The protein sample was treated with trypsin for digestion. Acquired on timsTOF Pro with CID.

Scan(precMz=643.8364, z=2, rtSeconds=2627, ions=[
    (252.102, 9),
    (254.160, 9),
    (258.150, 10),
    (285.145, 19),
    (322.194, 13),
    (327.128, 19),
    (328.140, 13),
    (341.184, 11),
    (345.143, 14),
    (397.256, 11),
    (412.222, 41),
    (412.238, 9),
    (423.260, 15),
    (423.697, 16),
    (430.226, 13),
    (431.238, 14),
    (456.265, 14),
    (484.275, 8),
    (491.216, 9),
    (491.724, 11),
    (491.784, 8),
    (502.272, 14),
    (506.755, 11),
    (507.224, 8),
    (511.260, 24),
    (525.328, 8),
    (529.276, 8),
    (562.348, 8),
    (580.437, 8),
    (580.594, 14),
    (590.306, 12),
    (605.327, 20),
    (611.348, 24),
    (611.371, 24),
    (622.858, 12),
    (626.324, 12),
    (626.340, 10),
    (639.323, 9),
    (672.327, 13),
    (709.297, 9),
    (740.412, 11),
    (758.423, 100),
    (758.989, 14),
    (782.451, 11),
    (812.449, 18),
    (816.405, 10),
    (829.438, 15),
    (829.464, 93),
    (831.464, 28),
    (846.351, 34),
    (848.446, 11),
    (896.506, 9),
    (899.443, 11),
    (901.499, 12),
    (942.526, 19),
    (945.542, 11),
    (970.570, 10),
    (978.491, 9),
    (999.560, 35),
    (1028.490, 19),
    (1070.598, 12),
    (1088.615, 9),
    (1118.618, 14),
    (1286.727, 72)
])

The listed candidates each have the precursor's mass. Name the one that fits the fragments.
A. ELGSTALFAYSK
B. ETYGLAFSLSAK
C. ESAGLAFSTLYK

Answer: C
Matched b and y ions stand at 0 for A, 0 for B and 8 for C.

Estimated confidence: near certain
Assigned peaks:
327.128  b(4)-H2O+
345.143  b(4)+
423.260  y(3)+
511.260  b(6)-H2O+
611.348  y(5)+
740.412  y(6)-H2O+
758.423  y(6)+
829.438  y(7)+
942.526  y(8)+
999.560  y(9)+
1070.598  y(10)+